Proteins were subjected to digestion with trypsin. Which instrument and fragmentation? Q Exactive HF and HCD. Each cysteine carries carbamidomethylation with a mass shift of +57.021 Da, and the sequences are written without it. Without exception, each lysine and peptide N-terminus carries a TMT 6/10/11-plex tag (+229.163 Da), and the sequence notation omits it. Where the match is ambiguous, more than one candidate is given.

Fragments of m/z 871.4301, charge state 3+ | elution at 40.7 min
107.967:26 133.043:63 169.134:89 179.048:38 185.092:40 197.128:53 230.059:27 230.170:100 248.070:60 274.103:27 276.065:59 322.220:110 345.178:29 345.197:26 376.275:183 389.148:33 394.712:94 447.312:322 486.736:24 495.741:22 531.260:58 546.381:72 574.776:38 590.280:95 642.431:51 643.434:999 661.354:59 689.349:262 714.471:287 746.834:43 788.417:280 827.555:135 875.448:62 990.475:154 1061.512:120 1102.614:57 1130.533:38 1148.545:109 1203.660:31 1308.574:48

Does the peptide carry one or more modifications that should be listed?
Yes, namely deamidation on N7 and deamidation on N13.

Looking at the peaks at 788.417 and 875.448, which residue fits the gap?
Between the peaks lies a gap of 87.031, matching serine (S), for which the residue mass is 87.032.

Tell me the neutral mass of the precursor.
Mass (neutral) 2611.268 Da, computed as (m/z − 1.00728) × 3.

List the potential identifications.
DMNVVSN[+0.9840]ASCTTN[+0.9840]CLAPVAK (high, 99%)

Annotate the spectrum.
y1 = 376.28; y2 = 447.31; y3 = 546.38; y4 = 643.43; y4++ = 322.22; y5 = 714.47; y6 = 827.56; y8 = 1102.61; y9 = 1203.66; b1 = 345.20; b3 = 590.28; b4 = 689.35; b5 = 788.42; b6 = 875.45; b7 = 990.48; b8 = 1061.51; b9 = 1148.55; b10 = 1308.57; b9-H2O = 1130.53; a4 = 661.35; int PV-CO = 169.13; int PV = 197.13; int SC-H2O = 230.06; int SC = 248.07; int SN[+0.9840]A = 274.10; int N[+0.9840]C = 276.07; int N[+0.9840]CL = 389.15; immonium C(cam) = 133.04; tag ion = 230.17

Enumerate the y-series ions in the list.
y1, y2, y3, y4, y5, y6, y8 and y9.